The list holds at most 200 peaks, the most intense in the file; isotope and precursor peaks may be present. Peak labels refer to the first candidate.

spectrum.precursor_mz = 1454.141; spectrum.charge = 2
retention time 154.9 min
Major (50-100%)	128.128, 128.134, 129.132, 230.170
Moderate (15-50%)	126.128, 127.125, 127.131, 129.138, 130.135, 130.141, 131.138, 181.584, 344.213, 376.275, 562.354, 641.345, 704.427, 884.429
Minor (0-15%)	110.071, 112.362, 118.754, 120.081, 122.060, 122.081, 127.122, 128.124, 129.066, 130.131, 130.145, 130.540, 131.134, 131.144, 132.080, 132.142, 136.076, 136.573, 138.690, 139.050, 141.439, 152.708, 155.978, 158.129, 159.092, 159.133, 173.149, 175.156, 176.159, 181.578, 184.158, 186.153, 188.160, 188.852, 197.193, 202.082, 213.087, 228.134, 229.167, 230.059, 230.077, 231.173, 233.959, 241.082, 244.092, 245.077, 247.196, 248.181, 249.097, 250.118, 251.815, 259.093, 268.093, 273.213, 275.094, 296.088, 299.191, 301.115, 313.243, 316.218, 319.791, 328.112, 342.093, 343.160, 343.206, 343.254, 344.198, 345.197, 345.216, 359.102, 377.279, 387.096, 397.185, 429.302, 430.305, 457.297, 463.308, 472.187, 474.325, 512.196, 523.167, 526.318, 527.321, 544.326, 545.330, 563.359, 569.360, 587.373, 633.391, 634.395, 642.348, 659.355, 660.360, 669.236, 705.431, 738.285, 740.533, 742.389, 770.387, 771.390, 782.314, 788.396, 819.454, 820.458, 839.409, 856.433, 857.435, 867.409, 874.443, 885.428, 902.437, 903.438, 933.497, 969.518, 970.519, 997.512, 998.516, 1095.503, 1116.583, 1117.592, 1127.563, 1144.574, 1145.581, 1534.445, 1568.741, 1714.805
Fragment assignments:
  376.275 y1 +K(+229.16)
  562.354 y2 +W
  633.391 y3 +A
  704.427 y4 +A
  819.454 y5 +D
  933.497 y6 +N
  344.213 b1 +(+229.16)-N
  457.297 b2 +I
  545.330 y2-NH3
  1714.805 y12-H3PO4
  526.318 b3-H3PO4
  641.345 b4-H3PO4
  770.387 b5-H3PO4
  884.429 b6-H3PO4
  997.512 b7-H3PO4
  1144.574 b8-H3PO4
  316.218 a1
  429.302 a2
  202.082 internal-ND-CO
  228.134 internal-NI
  230.077 internal-ND
  244.092 internal-EN
  245.077 internal-DE
  301.115 internal-NDA
  343.160 internal-LND
  120.081 Imm-F
  136.076 Imm-Y
  159.092 Imm-W
  230.170 tag ion
  126.128 reporter
  127.122 reporter
  127.125 reporter
  127.131 reporter
  128.124 reporter
  128.128 reporter
  128.134 reporter
  129.132 reporter
  129.138 reporter
  130.131 reporter
  130.135 reporter
  130.141 reporter
  130.145 reporter
  131.134 reporter
  131.138 reporter
  131.144 reporter
  132.142 reporter iso1
  231.173 tag ion iso1
  345.216 b1 iso1
  377.279 y1 iso1
  430.305 a2 iso1
  527.321 b3-H3PO4 iso1
  563.359 y2 iso1
  634.395 y3 iso1
  642.348 b4-H3PO4 iso1
  705.431 y4 iso1
  771.390 b5-H3PO4 iso1
  820.458 y5 iso1
  885.428 b6-H3PO4 iso1
  998.516 b7-H3PO4 iso1
Sequence: (+229.16)-NIS(+79.97)DENIFYS(+79.97)C(+57.02)ELNDAAWK(+229.16)
How sure: more likely than not
Other possibilities: (+229.16)-NISDENIFY(+79.97)S(+79.97)C(+57.02)ELNDAAWK(+229.16) [less likely]
Protein match: Uncharacterized protein (PF3D7_1426800, Q8ILJ6)
Species: Plasmodium falciparum
Precursor neutral mass: 2906.267 Da

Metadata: Species: Plasmodium falciparum 3D7. Conditions of this sample: strain: 3D7 DiCre PP7-HA:loxP; material: schizonts (saponin-lysed parasite pellet); medium: RPMI 1640 with Albumax II in human erythrocytes; extract: SMOAC phosphopeptide enrichment, basic reversed-phase fractionation; tmt channels: vehicle (DMSO) vs rapamycin-induced PP7 disruption, 5 each; fraction: fraction 4. Peptides were produced with trypsin as the protease. Peptides were fragmented with HCD and the spectra were recorded on Orbitrap Eclipse.